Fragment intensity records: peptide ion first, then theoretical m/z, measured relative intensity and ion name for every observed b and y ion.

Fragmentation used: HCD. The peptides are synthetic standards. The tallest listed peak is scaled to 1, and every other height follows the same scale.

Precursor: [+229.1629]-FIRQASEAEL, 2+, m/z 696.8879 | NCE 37
132.102 [0.110] [y1]
261.145 [0.040] [y2]
332.182 [0.030] [y3]
377.239 [0.140] [b1]
423.263 [0.060] [b5^2]
466.779 [0.100] [b6^2]
490.323 [0.120] [b2]
531.301 [0.850] [b7^2]
566.819 [0.430] [b8^2]
631.341 [1.000] [b9^2]
646.424 [0.070] [b3]
845.519 [0.030] [b5]
903.453 [0.060] [y8]
932.552 [0.030] [b6]
1016.537 [0.100] [y9]
1061.594 [0.130] [b7]
1132.631 [0.070] [b8]
1261.674 [0.040] [b9]

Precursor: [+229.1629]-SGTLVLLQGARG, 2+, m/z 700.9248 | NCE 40
232.140 [0.050] [y2]
303.178 [0.050] [y3]
317.202 [0.220] [b1]
360.199 [0.170] [y4]
374.224 [0.130] [b2]
475.271 [0.350] [b3]
488.258 [0.130] [y5]
588.355 [0.700] [b4]
601.342 [0.130] [y6]
663.409 [0.080] [b11^2]
687.424 [1.000] [b5]
714.426 [0.220] [y7]
800.508 [0.690] [b6]
813.494 [0.150] [y8]
913.592 [0.200] [b7]
926.578 [0.120] [y9]
1027.626 [0.060] [y10]
1041.651 [0.080] [b8]
1084.647 [0.170] [y11]
1098.672 [0.010] [b9]
1169.709 [0.040] [b10]

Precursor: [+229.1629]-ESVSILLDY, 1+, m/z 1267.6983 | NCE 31
297.108 [0.010] [y2]
359.213 [0.160] [b1]
446.245 [0.260] [b2]
545.313 [0.380] [b3]
632.345 [0.900] [b4]
745.429 [0.870] [b5]
858.513 [1.000] [b6]
971.597 [0.340] [b7]
1086.624 [0.560] [b8]

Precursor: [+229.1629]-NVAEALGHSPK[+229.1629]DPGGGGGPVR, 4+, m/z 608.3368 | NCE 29
175.119 [0.080] [y1]
344.213 [0.020] [b1]
377.204 [0.060] [y9^2]
441.584 [0.020] [y12^3]
443.282 [0.060] [b2]
470.595 [0.020] [y13^3]
511.285 [0.220] [b8^2]
514.319 [0.070] [b3]
516.281 [0.140] [y14^3]
521.640 [0.030] [b11^3]
535.288 [0.110] [y15^3]
542.305 [0.020] [y6]
554.801 [0.330] [b9^2]
559.982 [0.900] [b12^3]
572.983 [0.040] [y16^3]
592.333 [0.020] [b13^3]
596.662 [0.060] [y17^3]
599.326 [0.050] [y7]
603.327 [0.020] [b10^2]
611.340 [0.010] [b14^3]
613.346 [0.020] [y11^2]
630.348 [0.010] [b15^3]
643.361 [0.260] [b4]
649.355 [0.010] [b16^3]
656.347 [0.050] [y8]
661.873 [0.810] [y12^2]
668.362 [0.010] [b17^3]
687.369 [0.070] [b18^3]
696.378 [0.040] [y20^3]
705.389 [0.550] [y13^2]
714.398 [0.360] [b5]
719.720 [0.010] [b19^3]
752.743 [0.030] [b20^3]
753.400 [1.000] [y9]
773.918 [0.120] [y14^2]
802.429 [0.250] [y15^2]
827.482 [0.170] [b6]
839.470 [0.060] [b12^2]
858.971 [0.040] [y16^2]
868.427 [0.030] [y10]
884.504 [0.430] [b7]
894.489 [0.020] [y17^2]
959.011 [0.010] [y18^2]
1021.563 [0.010] [b8]
1108.595 [0.010] [b9]

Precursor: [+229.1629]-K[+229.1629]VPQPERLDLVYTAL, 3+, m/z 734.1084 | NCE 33
132.102 [0.300] [y1]
203.139 [0.475] [y2]
294.218 [0.175] [b1^2]
304.187 [0.100] [y3]
343.752 [0.400] [b2^2]
456.308 [0.275] [b4^2]
467.250 [0.025] [y4]
569.355 [0.250] [b6^2]
587.428 [0.225] [b1]
647.406 [0.050] [b7^2]
686.497 [0.150] [b2]
761.461 [0.625] [b9^2]
818.003 [0.575] [b10^2]
867.538 [1.000] [b11^2]
949.069 [0.700] [b12^2]
999.593 [0.350] [b13^2]
1035.112 [0.125] [b14^2]
1289.710 [0.050] [y11]
1514.821 [0.050] [y13]

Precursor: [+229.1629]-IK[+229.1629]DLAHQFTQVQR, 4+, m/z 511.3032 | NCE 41
175.119 [0.170] [y1]
303.178 [0.070] [y2]
343.254 [0.030] [b1]
350.760 [0.030] [b2^2]
379.578 [0.030] [b6^3]
402.246 [0.100] [y3]
408.273 [1.000] [b3^2]
422.264 [0.080] [b7^3]
464.815 [0.540] [b4^2]
500.334 [0.820] [b5^2]
504.969 [0.010] [b9^3]
530.305 [0.130] [y4]
568.863 [0.210] [b6^2]
614.333 [0.020] [y10^2]
631.352 [0.290] [y5]
632.893 [0.030] [b7^2]
778.421 [0.250] [y6]
815.539 [0.080] [b3]
906.479 [0.090] [y7]
928.623 [0.050] [b4]
999.660 [0.080] [b5]

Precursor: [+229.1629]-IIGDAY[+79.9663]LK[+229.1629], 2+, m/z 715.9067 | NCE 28
343.254 [0.890] [b1]
376.276 [0.320] [y1]
456.338 [0.610] [b2]
489.360 [0.110] [y2]
513.360 [0.110] [b3]
544.783 [0.060] [y7^2]
628.387 [1.000] [b4]
699.424 [0.120] [b5]
732.389 [0.140] [y3]
803.427 [0.770] [y4]
918.453 [0.120] [y5]
942.453 [0.090] [b6]
975.475 [0.420] [y6]
1055.538 [0.180] [b7]
1088.559 [0.520] [y7]

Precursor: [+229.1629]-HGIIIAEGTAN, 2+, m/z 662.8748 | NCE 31
133.061 [0.250] [y1]
204.098 [0.330] [y2]
305.146 [0.070] [y3]
362.167 [0.090] [y4]
367.229 [0.150] [b1]
382.255 [1.000] [b5^2]
417.774 [0.890] [b6^2]
424.251 [0.100] [b2]
482.295 [0.760] [b7^2]
491.210 [0.080] [y5]
510.806 [0.500] [b8^2]
537.335 [0.550] [b3]
561.329 [0.140] [b9^2]
562.247 [0.050] [y6]
596.848 [0.030] [b10^2]
650.419 [0.880] [b4]
763.503 [0.680] [b5]
834.540 [0.410] [b6]
963.582 [0.220] [b7]
1020.604 [0.100] [b8]
1121.652 [0.040] [b9]

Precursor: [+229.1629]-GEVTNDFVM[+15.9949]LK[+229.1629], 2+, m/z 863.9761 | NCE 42
287.192 [0.250] [b1]
376.276 [0.560] [y1]
416.234 [1.000] [b2]
489.360 [0.270] [y2]
515.303 [0.430] [b3]
616.350 [0.230] [b4]
636.395 [0.020] [y3]
730.393 [0.160] [b5]
845.420 [1.000] [b6]
992.489 [0.320] [b7]
1091.557 [0.130] [b8]

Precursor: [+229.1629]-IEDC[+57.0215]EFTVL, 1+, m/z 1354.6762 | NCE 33
343.254 [0.360] [b1]
472.297 [0.350] [b2]
587.324 [1.000] [b3]
747.354 [0.290] [b4]
876.397 [0.900] [b5]
1023.465 [0.580] [b6]
1124.513 [0.610] [b7]
1223.582 [0.280] [b8]

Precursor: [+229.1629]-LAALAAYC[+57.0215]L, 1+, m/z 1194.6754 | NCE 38
292.133 [0.050] [y2]
343.254 [0.400] [b1]
414.291 [0.650] [b2]
485.328 [1.000] [b3]
598.413 [0.660] [b4]
669.450 [0.570] [b5]
740.487 [0.240] [b6]
903.550 [0.030] [b7]

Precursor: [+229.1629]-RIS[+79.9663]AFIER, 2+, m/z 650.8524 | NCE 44
175.119 [1.000] [y1]
304.162 [0.090] [y2]
386.271 [0.280] [b1]
417.246 [0.060] [y3]
499.355 [0.020] [b2]
564.314 [0.050] [y4]
635.351 [0.070] [y5]

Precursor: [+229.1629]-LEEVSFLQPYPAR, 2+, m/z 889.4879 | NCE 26
175.119 [0.240] [y1]
343.209 [0.280] [y3]
343.254 [0.630] [b1]
472.297 [0.670] [b2]
506.272 [0.060] [y4]
601.339 [0.640] [b3]
603.325 [0.730] [y5]
700.408 [0.590] [b4]
731.383 [0.240] [y6]
787.440 [0.270] [b5]
844.468 [0.250] [y7]
934.508 [0.270] [b6]
991.536 [0.250] [y8]
1047.592 [0.510] [b7]
1078.568 [0.590] [y9]
1175.651 [1.000] [b8]
1177.636 [0.510] [y10]
1306.679 [0.470] [y11]
1435.722 [0.950] [y12]